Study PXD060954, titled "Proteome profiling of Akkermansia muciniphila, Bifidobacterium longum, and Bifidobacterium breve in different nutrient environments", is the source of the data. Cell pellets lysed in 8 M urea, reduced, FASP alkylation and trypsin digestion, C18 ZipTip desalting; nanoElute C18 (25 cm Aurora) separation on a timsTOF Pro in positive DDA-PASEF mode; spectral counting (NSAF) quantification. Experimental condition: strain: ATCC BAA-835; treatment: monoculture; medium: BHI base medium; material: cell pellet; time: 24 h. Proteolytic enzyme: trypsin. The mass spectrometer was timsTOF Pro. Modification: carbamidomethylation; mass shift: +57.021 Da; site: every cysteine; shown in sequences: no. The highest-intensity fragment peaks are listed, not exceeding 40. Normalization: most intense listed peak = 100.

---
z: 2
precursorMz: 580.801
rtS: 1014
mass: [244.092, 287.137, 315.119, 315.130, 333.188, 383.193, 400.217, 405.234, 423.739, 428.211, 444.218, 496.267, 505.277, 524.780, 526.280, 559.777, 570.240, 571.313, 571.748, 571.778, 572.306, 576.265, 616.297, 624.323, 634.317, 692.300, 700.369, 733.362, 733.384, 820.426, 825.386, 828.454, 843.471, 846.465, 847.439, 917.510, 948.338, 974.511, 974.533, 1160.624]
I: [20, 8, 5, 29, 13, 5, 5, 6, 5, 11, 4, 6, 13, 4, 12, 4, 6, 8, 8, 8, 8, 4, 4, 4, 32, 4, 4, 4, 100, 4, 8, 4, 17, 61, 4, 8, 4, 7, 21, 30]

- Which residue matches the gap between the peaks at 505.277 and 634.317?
  The gap comes to 129.040. The residue that fits is glutamate (E), residue mass 129.043.

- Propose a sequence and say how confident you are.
  DAGAIVETAWK (99%)

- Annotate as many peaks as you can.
  b3+ (244.092), a4+ (287.137), b4+ (315.130), y2+ (333.188), a5+ (400.217), y7++ (423.739), b5+ (428.211), y4+ (505.277), y5+ (634.317), y6+ (733.384), y7-H2O+ (828.454), y7+ (846.465), y8+ (917.510), y9+ (974.533)

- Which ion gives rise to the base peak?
  At m/z 733.384: y6+, corresponding to the last 6 residues (VETAWK), charge 1+.